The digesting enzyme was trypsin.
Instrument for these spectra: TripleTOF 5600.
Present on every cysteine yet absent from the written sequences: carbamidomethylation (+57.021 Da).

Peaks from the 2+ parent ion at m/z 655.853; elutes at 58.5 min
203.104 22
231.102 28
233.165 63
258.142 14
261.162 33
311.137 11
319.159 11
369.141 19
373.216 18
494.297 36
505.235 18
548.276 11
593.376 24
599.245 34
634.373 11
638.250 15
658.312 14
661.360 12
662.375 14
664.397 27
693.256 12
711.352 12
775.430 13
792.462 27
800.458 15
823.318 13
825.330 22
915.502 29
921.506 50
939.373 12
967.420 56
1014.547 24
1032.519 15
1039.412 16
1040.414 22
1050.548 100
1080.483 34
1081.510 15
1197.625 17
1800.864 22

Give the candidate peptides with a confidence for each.
LFEEQAVTFVK
Confidence: 99%

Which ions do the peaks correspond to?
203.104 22 n/a
231.102 28 n/a
233.165 63 a2
258.142 14 n/a
261.162 33 b2
311.137 11 n/a
319.159 11 n/a
369.141 19 n/a
373.216 18 n/a
494.297 36 y4
505.235 18 n/a
548.276 11 n/a
593.376 24 y5
599.245 34 n/a
634.373 11 n/a
638.250 15 n/a
658.312 14 n/a
661.360 12 n/a
662.375 14 n/a
664.397 27 y6
693.256 12 n/a
711.352 12 n/a
775.430 13 y7-NH3
792.462 27 y7
800.458 15 n/a
823.318 13 n/a
825.330 22 n/a
915.502 29 n/a
921.506 50 y8
939.373 12 n/a
967.420 56 n/a
1014.547 24 n/a
1032.519 15 y9-H2O
1039.412 16 n/a
1040.414 22 n/a
1050.548 100 y9
1080.483 34 n/a
1081.510 15 n/a
1197.625 17 y10
1800.864 22 n/a

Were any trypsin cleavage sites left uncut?
None were missed.

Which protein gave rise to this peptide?
Lactoylglutathione lyase (LOC110506260, A0A8C7TRH1), residues 136 to 146 (other genes whose proteins hold it: 1).